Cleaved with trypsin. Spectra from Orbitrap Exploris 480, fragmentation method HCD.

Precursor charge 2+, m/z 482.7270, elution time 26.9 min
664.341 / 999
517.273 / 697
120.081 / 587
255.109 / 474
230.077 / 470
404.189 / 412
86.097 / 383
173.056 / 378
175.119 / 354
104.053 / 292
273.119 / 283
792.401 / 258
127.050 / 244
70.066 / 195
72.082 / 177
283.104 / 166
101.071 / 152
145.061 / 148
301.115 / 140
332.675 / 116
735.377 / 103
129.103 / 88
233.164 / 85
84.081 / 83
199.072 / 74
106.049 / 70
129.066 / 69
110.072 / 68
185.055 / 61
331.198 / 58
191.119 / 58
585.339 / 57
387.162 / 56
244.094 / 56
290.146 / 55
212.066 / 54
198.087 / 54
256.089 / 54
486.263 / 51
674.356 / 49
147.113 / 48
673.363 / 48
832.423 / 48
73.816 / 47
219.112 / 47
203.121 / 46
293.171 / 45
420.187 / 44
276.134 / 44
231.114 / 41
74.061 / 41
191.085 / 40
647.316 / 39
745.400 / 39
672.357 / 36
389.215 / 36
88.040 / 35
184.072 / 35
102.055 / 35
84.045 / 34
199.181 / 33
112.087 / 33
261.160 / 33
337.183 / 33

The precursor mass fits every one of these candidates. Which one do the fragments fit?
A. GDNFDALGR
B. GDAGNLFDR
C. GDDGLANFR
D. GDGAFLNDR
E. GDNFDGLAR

Choose D, GDGAFLNDR.

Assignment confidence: 99%
Identified fragments: 86.097 imm L/I | 88.040 imm D | 101.071 internal GA-CO | 112.087 imm R-NH3 | 120.081 imm F | 129.066 internal GA | 145.061 a2 | 173.056 b2 | 175.119 y1 | 191.119 internal AF-CO | 212.066 b3-H2O | 219.112 internal AF | 230.077 b3 | 233.164 internal FL-CO | 244.094 internal DGA | 261.160 internal FL | 273.119 y2-NH3 | 276.134 internal GAF | 283.104 b4-H2O | 290.146 y2 | 301.115 b4 | 332.675 y5²⁺ | 387.162 y3-NH3 | 404.189 y3 | 517.273 y4 | 647.316 y5-NH3 | 664.341 y5 | 735.377 y6 | 792.401 y7